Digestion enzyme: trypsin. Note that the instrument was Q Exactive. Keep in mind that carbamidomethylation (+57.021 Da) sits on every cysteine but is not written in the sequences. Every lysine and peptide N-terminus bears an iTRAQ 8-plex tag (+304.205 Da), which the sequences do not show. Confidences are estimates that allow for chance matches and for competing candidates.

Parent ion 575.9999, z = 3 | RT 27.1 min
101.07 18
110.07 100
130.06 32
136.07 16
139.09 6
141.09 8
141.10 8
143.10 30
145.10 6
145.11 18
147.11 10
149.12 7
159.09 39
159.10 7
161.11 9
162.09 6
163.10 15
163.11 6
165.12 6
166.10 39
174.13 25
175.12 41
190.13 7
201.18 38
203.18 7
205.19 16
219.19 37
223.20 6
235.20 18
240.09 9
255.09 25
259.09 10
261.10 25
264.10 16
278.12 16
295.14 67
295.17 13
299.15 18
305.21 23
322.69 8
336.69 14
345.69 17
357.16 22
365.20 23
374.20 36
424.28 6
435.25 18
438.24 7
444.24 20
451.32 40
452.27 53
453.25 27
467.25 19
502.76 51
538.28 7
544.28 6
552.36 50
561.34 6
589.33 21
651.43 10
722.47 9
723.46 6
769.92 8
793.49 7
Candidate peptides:
* FHTGWAAVTK (99%)
Modified residues: only the fixed ones; Theoretical neutral mass: 1724.9823 Da; Mass error: -2.6 ppm; Intensity explained: 42%; Backbone bonds with an ion: 9 of 9; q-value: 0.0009; Source protein: trypsin (E2J3S6); Location: 694-703; Neutral mass: 1724.978 Da; Order not shown by the fragments: none
Fragment ions: imm H at 110.07; imm W at 159.09; b2++ at 295.17; tag ion at 305.21; b3-H2O++ at 336.69; b3++ at 345.69; b4-H2O++ at 365.20; b4++ at 374.20; a1 at 424.28; y1 at 451.32; b1 at 452.27; b5++ at 467.25; b6++ at 502.76; b7++ at 538.28; y2 at 552.36; a2 at 561.34; b2 at 589.33; y3 at 651.43; y4 at 722.47